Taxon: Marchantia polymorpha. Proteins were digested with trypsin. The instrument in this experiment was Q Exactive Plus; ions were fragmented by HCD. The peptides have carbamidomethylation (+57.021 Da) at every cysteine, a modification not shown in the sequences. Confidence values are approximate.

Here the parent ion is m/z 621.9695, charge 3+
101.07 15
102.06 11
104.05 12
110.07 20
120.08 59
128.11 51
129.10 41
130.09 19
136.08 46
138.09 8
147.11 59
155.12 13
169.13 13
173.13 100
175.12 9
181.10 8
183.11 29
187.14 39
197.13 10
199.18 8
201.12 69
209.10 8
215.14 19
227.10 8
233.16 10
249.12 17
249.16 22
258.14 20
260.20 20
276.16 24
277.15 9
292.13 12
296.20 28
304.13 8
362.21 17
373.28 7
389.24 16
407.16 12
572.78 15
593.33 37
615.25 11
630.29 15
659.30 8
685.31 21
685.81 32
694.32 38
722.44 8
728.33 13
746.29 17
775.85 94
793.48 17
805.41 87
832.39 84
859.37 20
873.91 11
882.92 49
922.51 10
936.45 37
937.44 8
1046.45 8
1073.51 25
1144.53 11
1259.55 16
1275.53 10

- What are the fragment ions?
  - 147.11: y1
- 276.16: y2
- 389.24: y3
- 593.33: y5
- 805.41: y7
- 936.45: y8
- 1073.51: y9
- 1144.53: y10
- 572.78: y10++
- 630.29: y11++
- 694.32: y12++
- 775.85: y13++
- 832.39: y14++
- 882.92: y15++
- 201.12: b2
- 129.10: y1-H2O
- 130.09: y1-NH3
- 258.14: y2-H2O
- 685.31: y12-H2O++
- 685.81: y12-NH3++
- 873.91: y15-H2O++
- 183.11: b2-H2O
- 296.20: b3-H2O
- 173.13: a2
- 187.14: internal-TL-CO
- 197.13: internal-TL-H2O
- 209.10: internal-AH
- 215.14: internal-TL
- 249.16: internal-LY-CO
- 277.15: internal-LY
- 292.13: internal-YQ
- 407.16: internal-YQD
- 659.30: internal-PDGFLE
- 101.07: imm(Q)
- 102.06: imm(E)
- 104.05: imm(M)
- 110.07: imm(H)
- 120.08: imm(F)
- 136.08: imm(Y)

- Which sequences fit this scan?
  VTLYQDAHMPDGFLEK 99%

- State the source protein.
  C2 domain-containing protein (MARPO_4085s0001, A0A2R6VXA6), residues 187 to 202.

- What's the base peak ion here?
  m/z 173.13 is due to a2, that is, the first 2 residues (VT), charge 1+, minus CO.

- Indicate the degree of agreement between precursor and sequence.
  Computed m/z 621.9697, giving -0.3 ppm error.

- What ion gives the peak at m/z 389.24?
  The ion observed at m/z 389.24 is y3. It represents the last 3 residues (LEK), charge 1+.